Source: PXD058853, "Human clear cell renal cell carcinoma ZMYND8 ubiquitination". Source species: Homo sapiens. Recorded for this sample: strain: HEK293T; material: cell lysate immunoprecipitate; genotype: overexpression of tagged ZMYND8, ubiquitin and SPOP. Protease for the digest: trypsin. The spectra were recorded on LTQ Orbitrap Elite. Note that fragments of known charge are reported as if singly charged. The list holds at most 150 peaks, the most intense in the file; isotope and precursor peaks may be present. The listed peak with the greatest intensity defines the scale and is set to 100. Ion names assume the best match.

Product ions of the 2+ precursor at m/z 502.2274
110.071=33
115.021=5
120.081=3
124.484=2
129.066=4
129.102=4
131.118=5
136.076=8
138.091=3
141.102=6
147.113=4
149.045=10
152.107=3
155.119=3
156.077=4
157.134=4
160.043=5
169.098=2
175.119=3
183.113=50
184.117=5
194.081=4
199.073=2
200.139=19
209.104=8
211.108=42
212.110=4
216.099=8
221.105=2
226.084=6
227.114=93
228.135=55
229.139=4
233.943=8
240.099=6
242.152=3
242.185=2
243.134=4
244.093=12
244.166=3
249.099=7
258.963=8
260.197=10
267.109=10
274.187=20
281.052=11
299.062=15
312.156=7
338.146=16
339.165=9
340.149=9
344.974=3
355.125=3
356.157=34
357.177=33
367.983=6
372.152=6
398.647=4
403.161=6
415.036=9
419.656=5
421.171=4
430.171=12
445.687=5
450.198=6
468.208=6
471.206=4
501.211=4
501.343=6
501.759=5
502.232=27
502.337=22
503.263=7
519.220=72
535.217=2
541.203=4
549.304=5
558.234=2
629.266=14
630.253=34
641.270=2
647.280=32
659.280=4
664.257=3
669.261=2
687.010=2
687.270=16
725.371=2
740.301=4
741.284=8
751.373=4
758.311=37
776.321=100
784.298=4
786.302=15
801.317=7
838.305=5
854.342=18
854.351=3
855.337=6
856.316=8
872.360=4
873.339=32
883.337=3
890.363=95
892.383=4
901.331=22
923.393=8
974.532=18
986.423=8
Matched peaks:
227.114  y2 +HA
356.157  y3 +E
519.220  y4 +Y
647.280  y5 +Q
776.321  y6 +E
890.363  y7 +N
445.687  y7^2
228.135  b2 +LN
357.177  b3 +E
209.104  y2-18
338.146  y3-18
501.211  y4-18
629.266  y5-18
630.253  y5-17
758.311  y6-18
872.360  y7-18
873.339  y7-17
211.108  b2-17
339.165  b3-18
340.149  b3-17
468.208  b4-17
200.139  a2
502.232  precursor^2
216.099  int(NE-28)
226.084  int(NE-18)
244.093  int(NE)
249.099  int(EH-18)
267.109  int(EH)
372.152  int(NEQ)
403.161  int(EQY-18)
421.171  int(EQY)
430.171  int(YEH)
535.217  int(NEQY)
558.234  int(QYEH)
110.071  H immonium
136.076  Y immonium
212.110  b2-17+i
229.139  b2+i
Ranking: {"LNEQYEHA": 0.99}
Modified residues: none
Chemical formula: C43H62N12O16
Monoisotopic mass: 1002.4407 Da
Precursor mass error: -0.4 ppm
Intensity explained: 64%
Bonds covered: 6 of 7
Species: Homo sapiens
Termini: one end was not made by the enzyme
Order taken from the database: H7-A8